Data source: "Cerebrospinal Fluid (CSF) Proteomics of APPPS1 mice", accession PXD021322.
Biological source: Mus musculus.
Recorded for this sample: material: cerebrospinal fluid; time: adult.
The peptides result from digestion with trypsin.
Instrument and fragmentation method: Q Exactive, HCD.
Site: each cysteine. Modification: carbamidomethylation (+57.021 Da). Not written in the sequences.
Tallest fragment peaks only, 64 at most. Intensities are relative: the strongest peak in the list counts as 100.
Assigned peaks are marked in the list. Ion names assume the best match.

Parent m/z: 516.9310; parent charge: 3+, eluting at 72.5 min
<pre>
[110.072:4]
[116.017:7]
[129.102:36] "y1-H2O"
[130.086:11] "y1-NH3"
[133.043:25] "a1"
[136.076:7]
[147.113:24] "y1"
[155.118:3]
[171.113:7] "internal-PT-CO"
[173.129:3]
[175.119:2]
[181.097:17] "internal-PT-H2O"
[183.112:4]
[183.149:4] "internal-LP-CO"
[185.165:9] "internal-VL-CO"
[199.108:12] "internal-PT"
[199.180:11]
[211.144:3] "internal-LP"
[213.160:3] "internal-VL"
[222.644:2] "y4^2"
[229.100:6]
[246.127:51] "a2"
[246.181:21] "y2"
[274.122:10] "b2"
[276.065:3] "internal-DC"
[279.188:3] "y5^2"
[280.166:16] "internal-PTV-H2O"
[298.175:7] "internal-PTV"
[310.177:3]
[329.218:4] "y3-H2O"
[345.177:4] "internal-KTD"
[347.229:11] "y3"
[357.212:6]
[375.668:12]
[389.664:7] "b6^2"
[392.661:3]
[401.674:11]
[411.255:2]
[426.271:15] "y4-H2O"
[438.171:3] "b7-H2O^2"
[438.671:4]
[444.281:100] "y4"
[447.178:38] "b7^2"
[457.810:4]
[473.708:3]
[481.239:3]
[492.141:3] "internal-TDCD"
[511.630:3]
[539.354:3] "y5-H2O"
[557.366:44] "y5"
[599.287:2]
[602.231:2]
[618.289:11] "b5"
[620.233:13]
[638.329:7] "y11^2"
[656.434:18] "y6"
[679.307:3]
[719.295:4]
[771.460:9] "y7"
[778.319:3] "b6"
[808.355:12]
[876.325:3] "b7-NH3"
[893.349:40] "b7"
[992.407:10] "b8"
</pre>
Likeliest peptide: CIKTDCDVLPTVK
ID confidence: confident, 99%
Other candidates: none in contention
Share of listed intensity explained: 81%
Bond coverage: 9 of 12
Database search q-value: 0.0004
Protein: Complement factor H (Cfh, P06909)
Position in protein: 989-1001
Taxon: Mus musculus